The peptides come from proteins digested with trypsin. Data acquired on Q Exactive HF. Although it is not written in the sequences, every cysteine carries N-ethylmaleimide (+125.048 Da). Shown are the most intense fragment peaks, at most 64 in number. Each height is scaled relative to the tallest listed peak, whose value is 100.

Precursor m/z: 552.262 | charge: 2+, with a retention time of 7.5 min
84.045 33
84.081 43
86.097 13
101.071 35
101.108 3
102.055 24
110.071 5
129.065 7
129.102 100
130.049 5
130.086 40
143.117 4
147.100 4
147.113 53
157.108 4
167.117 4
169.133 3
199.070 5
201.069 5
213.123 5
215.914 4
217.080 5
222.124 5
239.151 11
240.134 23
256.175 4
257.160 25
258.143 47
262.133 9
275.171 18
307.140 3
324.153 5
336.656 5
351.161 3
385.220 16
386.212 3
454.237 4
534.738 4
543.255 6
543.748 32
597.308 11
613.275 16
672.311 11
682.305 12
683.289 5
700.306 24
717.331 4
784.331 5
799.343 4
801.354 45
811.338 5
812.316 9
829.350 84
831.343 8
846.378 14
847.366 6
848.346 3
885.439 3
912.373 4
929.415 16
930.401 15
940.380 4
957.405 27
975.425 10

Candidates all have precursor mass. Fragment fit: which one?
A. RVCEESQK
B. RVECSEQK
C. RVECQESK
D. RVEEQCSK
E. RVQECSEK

Option B.

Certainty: 99%
Interpreted peaks:
m/z 129.102: y1-H2O
m/z 829.350: b6
m/z 147.113: y1
m/z 258.143: y2-NH3
m/z 801.354: a6
m/z 84.081: imm K-NH3
m/z 130.086: y1-NH3
m/z 101.071: imm Q
m/z 84.045: imm E-H2O
m/z 543.748: p-NH3++
m/z 957.405: b7
m/z 257.160: y2-H2O
m/z 102.055: imm E
m/z 700.306: b5
m/z 275.171: y2
m/z 385.220: b3
m/z 929.415: a7
m/z 613.275: b4
m/z 682.305: b5-H2O
m/z 672.311: a5
m/z 239.151: b2-NH3
m/z 812.316: b6-NH3
m/z 543.255: p-H2O++
m/z 811.338: b6-H2O
m/z 199.070: int(SE-H2O)
m/z 217.080: int(SE)
m/z 683.289: b5-NH3
m/z 940.380: b7-NH3
m/z 256.175: b2
m/z 307.140: b4++
m/z 848.346: y6
m/z 101.108: imm K